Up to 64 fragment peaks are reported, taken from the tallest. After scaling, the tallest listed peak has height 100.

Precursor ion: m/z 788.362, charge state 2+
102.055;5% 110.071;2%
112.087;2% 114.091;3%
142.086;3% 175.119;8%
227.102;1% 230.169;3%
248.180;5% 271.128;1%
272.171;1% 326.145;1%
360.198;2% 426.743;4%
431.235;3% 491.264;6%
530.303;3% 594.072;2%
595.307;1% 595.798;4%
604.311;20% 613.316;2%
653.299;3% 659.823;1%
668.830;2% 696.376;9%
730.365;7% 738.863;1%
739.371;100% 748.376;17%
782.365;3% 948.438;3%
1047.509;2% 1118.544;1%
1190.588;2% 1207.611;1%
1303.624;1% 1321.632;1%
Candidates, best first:
#1 (+42.01)-VEPEERPS(+79.97)VAGQR (confidence 99%)
PTMs: acetylation on the N-terminus and phosphorylation on S8
Molecular formula: C62H103N20O26P
Calculated mass: 1574.7090 Da
Bond coverage: 7 of 12
Source protein: FERM, ARHGEF and pleckstrin domain-containing protein 1 (farp1, A0A8M6Z6P5)
Position in protein: 2-14
Residues whose order the peaks leave open: P3-R6, P7-S8, G11-Q12
Explained peaks:
102.055;5%[imm E] 110.071;2%[none]
112.087;2%[imm R-17] 114.091;3%[a1]
142.086;3%[b1] 175.119;8%[y1]
227.102;1%[int EP] 230.169;3%[none]
248.180;5%[none] 271.128;1%[b2]
272.171;1%[none] 326.145;1%[none]
360.198;2%[y3] 426.743;4%[y8-98^2]
431.235;3%[y4] 491.264;6%[y9-98^2]
530.303;3%[y5] 594.072;2%[none]
595.307;1%[none] 595.798;4%[none]
604.311;20%[y11-98^2] 613.316;2%[none]
653.299;3%[y11^2] 659.823;1%[none]
668.830;2%[y12-98^2] 696.376;9%[y7-98]
730.365;7%[none] 738.863;1%[none]
739.371;100%[prec-98^2] 748.376;17%[none]
782.365;3%[b6] 948.438;3%[b8-98]
1047.509;2%[b9-98] 1118.544;1%[b10-98]
1190.588;2%[none] 1207.611;1%[y11-98]
1303.624;1%[b12-98] 1321.632;1%[none]

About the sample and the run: Sample organism: Danio rerio. The sample: material: liver; extract: IMAC phosphopeptide enrichment; tmt mix: wild type and elovl6 knockout livers. Protease used: trypsin. The spectra come from Q Exactive Plus, and fragmentation was by HCD.